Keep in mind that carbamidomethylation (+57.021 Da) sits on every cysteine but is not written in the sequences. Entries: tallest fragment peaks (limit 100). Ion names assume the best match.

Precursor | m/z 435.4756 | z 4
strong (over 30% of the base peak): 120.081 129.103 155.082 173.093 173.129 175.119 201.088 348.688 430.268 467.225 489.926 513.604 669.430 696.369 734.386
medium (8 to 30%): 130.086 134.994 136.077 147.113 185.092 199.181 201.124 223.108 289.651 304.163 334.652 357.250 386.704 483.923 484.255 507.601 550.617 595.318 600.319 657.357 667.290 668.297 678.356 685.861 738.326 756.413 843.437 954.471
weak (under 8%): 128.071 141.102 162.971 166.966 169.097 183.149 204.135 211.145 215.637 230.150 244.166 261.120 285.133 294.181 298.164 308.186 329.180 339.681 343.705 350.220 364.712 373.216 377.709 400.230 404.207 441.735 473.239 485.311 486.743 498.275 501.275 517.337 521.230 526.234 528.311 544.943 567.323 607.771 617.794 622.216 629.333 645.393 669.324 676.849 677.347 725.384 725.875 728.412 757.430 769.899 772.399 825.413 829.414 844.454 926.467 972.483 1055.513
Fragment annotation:
120.08	imm. F
136.08	imm. Y
141.10	int(AP-CO)
169.10	int(AP)
173.09	a2
175.12	y1
183.15	int(PL-CO)
201.09	b2
211.15	int(PL)
230.15	int(TK)
289.65	y4-NH3++
298.16	y4++
304.16	y2
339.68	y5-H2O++
348.69	y5++
404.21	y6-H2O++
467.23	y3
486.74	y7++
489.93	y11+++
513.60	y12+++
595.32	y4
676.85	y10-H2O++
677.35	y10-NH3++
678.36	y5-H2O
685.86	y10++
696.37	y5
725.38	y11-H2O++
725.88	y11-NH3++
734.39	y11++
769.90	y12++
772.40	int(PLRQ(+0.98)FE)
825.41	y6
954.47	y7-H2O
972.48	y7
First choice: AEAPLRQ(+0.98)FETKYER
Estimated probability: 0.95
Molecular formula: C77H119N21O25
Calculated mass: 1737.8686 Da
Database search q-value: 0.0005
Taxon: Mus musculus

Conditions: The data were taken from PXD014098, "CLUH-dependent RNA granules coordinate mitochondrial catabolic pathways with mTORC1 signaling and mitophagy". Source organism: Mus musculus. Experimental condition: material: primary hepatocytes; genotype: liver-specific Cluh knockout. The protein sample was treated with trypsin for digestion. Tandem mass spectra were obtained on Q Exactive by means of HCD fragmentation.